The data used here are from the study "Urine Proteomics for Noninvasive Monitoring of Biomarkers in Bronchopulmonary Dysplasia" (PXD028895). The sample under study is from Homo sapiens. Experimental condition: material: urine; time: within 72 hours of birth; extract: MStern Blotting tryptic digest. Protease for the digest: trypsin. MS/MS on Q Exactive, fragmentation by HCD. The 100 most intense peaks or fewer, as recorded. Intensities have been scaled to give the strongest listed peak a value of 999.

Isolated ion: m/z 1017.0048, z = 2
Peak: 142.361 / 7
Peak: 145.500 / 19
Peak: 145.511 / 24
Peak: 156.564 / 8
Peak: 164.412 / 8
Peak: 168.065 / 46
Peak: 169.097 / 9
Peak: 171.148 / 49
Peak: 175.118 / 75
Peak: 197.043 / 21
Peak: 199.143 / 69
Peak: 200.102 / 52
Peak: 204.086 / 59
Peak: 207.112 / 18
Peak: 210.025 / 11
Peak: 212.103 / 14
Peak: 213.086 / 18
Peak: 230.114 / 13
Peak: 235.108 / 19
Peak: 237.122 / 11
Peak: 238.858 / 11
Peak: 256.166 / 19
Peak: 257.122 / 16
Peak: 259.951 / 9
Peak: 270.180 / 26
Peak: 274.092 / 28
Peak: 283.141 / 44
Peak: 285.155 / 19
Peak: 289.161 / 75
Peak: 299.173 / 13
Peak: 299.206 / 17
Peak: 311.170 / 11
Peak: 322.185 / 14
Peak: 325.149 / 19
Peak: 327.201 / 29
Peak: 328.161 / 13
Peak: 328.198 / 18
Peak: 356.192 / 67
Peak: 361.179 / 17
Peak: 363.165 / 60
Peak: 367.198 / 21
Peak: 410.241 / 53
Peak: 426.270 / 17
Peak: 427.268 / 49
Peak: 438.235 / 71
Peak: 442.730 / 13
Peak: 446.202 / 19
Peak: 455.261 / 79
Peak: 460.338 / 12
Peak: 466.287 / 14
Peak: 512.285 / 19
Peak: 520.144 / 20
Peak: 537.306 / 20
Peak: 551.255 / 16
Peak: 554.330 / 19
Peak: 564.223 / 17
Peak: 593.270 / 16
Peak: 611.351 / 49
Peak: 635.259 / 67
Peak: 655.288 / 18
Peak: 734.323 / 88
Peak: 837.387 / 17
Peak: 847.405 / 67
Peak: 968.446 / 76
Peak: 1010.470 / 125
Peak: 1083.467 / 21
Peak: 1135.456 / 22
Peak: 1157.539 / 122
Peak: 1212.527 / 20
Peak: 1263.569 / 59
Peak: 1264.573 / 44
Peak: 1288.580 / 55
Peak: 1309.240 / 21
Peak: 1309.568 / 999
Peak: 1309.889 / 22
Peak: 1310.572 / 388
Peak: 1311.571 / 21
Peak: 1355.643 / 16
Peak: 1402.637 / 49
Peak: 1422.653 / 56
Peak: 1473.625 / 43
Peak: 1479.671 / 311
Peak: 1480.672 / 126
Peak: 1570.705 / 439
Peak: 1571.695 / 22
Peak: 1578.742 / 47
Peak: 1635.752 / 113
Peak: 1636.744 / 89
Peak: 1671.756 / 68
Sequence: VVAQGVGIPEDS[Formyl]IFTMADR (probable, 85%)
Monoisotopic mass: 2031.9935 Da | Precursor error: +0.7 ppm | Protein match: Protein AMBP (AMBP, P02760) | Observed mass: 2031.995 Da
What each peak is: 175.118 y1, 361.179 y3, 593.270 y5, 968.446 y8, 1083.467 y9, 1212.527 y10, 1309.568 y11, 655.288 y11^2+, 1422.653 y12, 1479.671 y13, 1578.742 y14, 1635.752 y15, 199.143 b2, 270.180 b3, 455.261 b5, 554.330 b6, 611.351 b7, 438.235 b5-NH3, 537.306 b6-NH3, 171.148 a2, 427.268 a5, 200.102 internal AQ, 257.122 internal AQG, 285.155 internal QGV, 327.201 internal GVGI, 356.192 internal VAQG, 1310.572 y11 isotope, 1311.571 y11 2nd isotope, 1480.672 y13 isotope, 1636.744 y15 isotope